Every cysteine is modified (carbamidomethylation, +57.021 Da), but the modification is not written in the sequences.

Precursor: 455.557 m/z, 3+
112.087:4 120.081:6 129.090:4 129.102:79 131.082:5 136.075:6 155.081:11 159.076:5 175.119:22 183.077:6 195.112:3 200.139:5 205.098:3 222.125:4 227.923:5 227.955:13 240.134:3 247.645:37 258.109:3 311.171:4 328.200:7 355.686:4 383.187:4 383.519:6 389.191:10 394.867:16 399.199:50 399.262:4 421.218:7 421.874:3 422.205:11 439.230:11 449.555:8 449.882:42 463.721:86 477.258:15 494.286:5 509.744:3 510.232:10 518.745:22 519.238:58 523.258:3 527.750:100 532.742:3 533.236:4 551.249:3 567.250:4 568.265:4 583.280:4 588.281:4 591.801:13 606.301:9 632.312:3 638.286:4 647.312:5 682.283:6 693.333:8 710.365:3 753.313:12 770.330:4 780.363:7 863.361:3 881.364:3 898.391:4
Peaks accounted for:
112.087,immonium R-NH3
136.075,immonium Y
155.081,a2
175.119,y1
183.077,b2
200.139,AK internal
247.645,y3++
258.109,QE internal
311.171,b3
328.200,AKQ internal
355.686,y5++
394.867,y9+++
399.199,y6++
421.218,b4-H2O
422.205,b4-NH3
439.230,b4
449.555,precursor-H2O+++
449.882,precursor-NH3+++
463.721,y7++
477.258,y3-NH3
494.286,y3
518.745,y8-H2O++
519.238,y8-NH3++
527.750,y8++
551.249,b5-NH3
568.265,b5
583.280,y9-NH3++
591.801,y9++
606.301,y4-NH3
638.286,b6-NH3
693.333,y5-NH3
710.365,y5
780.363,y6-NH3
Top hit: (pyro)-QAKQESSEYRR
Conf.: near certain
Competing matches: none
Monoisotopic mass: 1363.6480 Da; Intensity explained: 72%; From protein: Vimentin (Vim, E3VX82); Neutral mass: 1363.649 Da

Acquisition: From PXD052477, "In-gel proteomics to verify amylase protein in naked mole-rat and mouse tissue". The study's record names Mus musculus and Heterocephalus glaber. Sample conditions: extract: in-gel tryptic digest. Cleavage enzyme: trypsin. Instrument = Orbitrap Exploris 480; fragmentation = HCD.